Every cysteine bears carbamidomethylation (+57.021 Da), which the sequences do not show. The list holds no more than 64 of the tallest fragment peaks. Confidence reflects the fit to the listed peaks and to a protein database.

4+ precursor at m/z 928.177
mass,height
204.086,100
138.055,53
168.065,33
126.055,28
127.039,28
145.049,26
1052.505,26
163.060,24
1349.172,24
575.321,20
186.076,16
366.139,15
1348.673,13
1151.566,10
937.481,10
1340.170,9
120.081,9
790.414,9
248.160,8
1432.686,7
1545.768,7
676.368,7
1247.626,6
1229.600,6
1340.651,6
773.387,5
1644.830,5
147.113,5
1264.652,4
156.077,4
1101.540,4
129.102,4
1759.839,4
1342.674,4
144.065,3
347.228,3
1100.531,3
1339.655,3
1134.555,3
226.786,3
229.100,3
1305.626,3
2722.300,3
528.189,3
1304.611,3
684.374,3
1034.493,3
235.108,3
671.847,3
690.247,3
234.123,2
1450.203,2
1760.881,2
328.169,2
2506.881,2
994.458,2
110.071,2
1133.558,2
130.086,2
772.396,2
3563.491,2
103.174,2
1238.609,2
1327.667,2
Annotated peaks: 147.11 y1+; 248.16 y2+; 347.23 y3+; 575.32 y5+; 676.37 y6+; 790.41 y7+; 937.48 y8+; 1052.51 y9+; 1151.57 y10+; 1264.65 y11+; 1101.54 b11+; 1229.60 b12+; 1342.67 b13+; 671.85 b13++; 129.10 y1-H2O+; 130.09 y1-NH3+; 772.40 y7-H2O+; 773.39 y7-NH3+; 1034.49 y9-H2O+; 1133.56 y10-H2O+; 1134.56 y10-NH3+; 1247.63 y11-NH3+; 138.06 oxonium HexNAc fragment; 144.07 oxonium HexNAc fragment; 168.07 oxonium HexNAc-2H2O; 186.08 oxonium HexNAc-H2O; 204.09 oxonium HexNAc; 366.14 oxonium HexHexNAc; 528.19 oxonium Hex2HexNAc; 1348.67 Y1++; 1450.20 Y2++; 229.10 int(PM); 328.17 int(PMV); 110.07 Imm-H; 120.08 Imm-F; 1349.17 Y1++ 13C
Top candidate: FIHGGAN[+1216.4229]VTGFQLVDFNTPMVTK 0.90
PTMs: an N-glycan of composition HexNAc2Hex5 on N7 | Molecular formula: C160H249N31O67S | Matched intensity: 69% | Backbone bonds with an ion: 11 of 22 | Order not fixed by the main ion series: F1-F11, P19-M20

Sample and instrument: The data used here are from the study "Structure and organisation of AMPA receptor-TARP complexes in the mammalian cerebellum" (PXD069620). The material is from Sus scrofa domesticus. Conditions of this sample: material: cerebellar synaptosome AMPA receptor complexes; treatment: GluA4 nanobody (Nb74) pull-down. Protein digestion was performed with trypsin. These are HCD spectra acquired on Q Exactive Plus.